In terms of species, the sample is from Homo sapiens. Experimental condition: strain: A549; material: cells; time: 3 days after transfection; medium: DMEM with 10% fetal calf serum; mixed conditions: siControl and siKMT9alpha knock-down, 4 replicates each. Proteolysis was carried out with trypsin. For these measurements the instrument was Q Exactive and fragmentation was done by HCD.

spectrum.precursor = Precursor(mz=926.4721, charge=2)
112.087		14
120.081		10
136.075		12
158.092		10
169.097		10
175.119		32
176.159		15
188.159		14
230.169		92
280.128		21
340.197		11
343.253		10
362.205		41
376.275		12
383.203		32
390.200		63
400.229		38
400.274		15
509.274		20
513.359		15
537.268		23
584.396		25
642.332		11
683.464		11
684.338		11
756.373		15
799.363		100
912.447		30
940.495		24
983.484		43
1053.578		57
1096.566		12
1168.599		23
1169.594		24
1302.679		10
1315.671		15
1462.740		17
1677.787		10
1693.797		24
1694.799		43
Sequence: [TMT6plex]-C[Carbamidomethyl]FFDIAINNQPAGR - 0.99
Mods: a TMT 6/10/11-plex tag on the N-terminus and carbamidomethylation on C1
Chemical formula: C79[13C]4H127N22[15N]O23S
Precursor error: -0.2 ppm
Share of listed intensity explained: 76%
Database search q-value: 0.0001
Source protein: Peptidyl-prolyl cis-trans isomerase G (PPIG, Q13427)
Residues: 10-23
Peak labels: 112.087 (Imm-R-NH3) | 120.081 (Imm-F) | 158.092 (y1-NH3) | 169.097 (internal PA) | 175.119 (y1) | 230.169 (cleaved tag) | 362.205 (a1) | 383.203 (y4-NH3) | 390.200 (b1) | 400.229 (y4) | 509.274 (a2) | 537.268 (b2) | 642.332 (y6) | 684.338 (b3) | 756.373 (y7) | 799.363 (b4) | 912.447 (b5) | 940.495 (y9) | 983.484 (b6) | 1053.578 (y10) | 1096.566 (b7) | 1168.599 (y11) | 1169.594 (y11 M+1) | 1315.671 (y12) | 1462.740 (y13)